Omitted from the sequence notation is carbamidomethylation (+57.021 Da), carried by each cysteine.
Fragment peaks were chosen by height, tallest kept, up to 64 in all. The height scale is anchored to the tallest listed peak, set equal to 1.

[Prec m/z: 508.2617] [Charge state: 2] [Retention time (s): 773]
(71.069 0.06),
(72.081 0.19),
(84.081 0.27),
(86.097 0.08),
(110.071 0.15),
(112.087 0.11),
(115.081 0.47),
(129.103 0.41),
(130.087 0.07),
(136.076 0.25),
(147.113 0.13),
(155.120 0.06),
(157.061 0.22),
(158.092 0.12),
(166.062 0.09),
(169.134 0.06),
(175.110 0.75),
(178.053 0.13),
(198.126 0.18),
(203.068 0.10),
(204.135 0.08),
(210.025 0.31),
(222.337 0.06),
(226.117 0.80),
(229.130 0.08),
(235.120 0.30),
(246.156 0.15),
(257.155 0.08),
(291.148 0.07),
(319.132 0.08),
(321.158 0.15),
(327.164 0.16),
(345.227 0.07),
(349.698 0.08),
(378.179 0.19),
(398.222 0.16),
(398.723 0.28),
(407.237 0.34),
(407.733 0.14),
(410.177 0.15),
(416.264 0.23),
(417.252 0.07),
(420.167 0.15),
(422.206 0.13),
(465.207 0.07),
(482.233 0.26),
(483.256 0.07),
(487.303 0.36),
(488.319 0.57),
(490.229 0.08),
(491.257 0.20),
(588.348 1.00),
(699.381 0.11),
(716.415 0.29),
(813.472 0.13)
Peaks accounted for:
588.348	y6
487.303	y5
407.237	y8++
716.415	y7
398.723	y8-NH3++
416.264	y4
72.081	imm V
398.222	y8-H2O++
410.177	b4-H2O
246.156	y2
813.472	y8
158.092	y1-NH3
112.087	imm R-NH3
699.381	y7-NH3
203.068	b2
229.130	y2-NH3
349.698	y7-H2O++
345.227	y3
Proposed peptides:
1. SDPQTAAVAR [high]
PTMs: none; Error: -0.6 ppm; Cleavages seen: 7 of 9; Source protein: Sortase (SP_0468, A0A0H2UNN1)

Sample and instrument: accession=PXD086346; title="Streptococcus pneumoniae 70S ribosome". The sample derives from Streptococcus pneumoniae TIGR4. Recorded for this sample: strain: TIGR4; material: purified 70S ribosome; genotype: wild type; extract: in-gel trypsin digest, three gel slices. Proteins were digested with trypsin. The experiment used Q Exactive HF as its mass spectrometer.